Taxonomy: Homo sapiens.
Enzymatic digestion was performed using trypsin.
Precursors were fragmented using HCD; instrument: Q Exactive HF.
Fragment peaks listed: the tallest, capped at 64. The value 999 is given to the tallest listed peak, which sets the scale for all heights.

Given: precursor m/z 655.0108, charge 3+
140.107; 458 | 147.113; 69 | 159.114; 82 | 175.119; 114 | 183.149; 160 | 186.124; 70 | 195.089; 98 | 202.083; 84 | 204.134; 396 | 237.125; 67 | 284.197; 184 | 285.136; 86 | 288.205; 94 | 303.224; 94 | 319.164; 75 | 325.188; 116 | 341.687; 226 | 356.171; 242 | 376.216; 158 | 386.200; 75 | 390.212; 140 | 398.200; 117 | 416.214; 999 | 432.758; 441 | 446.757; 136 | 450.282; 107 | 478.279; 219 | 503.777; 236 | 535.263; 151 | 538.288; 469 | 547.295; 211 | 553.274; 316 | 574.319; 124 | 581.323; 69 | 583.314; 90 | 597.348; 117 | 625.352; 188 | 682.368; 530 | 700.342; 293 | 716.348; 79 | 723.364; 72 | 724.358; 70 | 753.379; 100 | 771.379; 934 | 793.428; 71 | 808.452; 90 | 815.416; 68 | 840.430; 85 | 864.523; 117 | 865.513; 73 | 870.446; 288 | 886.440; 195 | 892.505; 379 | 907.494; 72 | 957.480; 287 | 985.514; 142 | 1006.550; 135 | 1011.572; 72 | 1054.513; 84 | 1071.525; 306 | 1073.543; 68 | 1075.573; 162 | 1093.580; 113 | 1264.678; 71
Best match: VK[Propionyl]GHFGPINSVAFHPDGK
ID confidence: highly likely, 85%
Also possible: another sequence or form - less likely, 15%
Mods: propionylation on K2
Precursor error: -0.3 ppm
Share of listed intensity explained: 70%
Species: Homo sapiens
Measured neutral mass: 1962.011 Da
Order taken from the database: V1-K2, G3-H4
Annotated peaks: y1 = 147.113 | y2 = 204.134 | y3 = 319.164 | y4 = 416.214 | y5 = 553.274 | y6 = 700.342 | y7 = 771.379 | y8 = 870.446 | y9 = 957.480 | y10 = 1071.525 | b2 = 284.197 | b4 = 478.279 | b5 = 625.352 | b6 = 682.368 | b6++ = 341.687 | b7++ = 390.212 | b8 = 892.505 | b8++ = 446.757 | b9 = 1006.550 | b9++ = 503.777 | b10 = 1093.580 | b10++ = 547.295 | y2-H2O = 186.124 | y4-H2O = 398.200 | y5-H2O = 535.263 | b10-H2O = 1075.573 | b10-H2O++ = 538.288 | a4 = 450.282 | a5 = 597.348 | internal GH = 195.089 | internal NS = 202.083 | internal HF = 285.136 | internal PIN = 325.188 | internal AFH = 356.171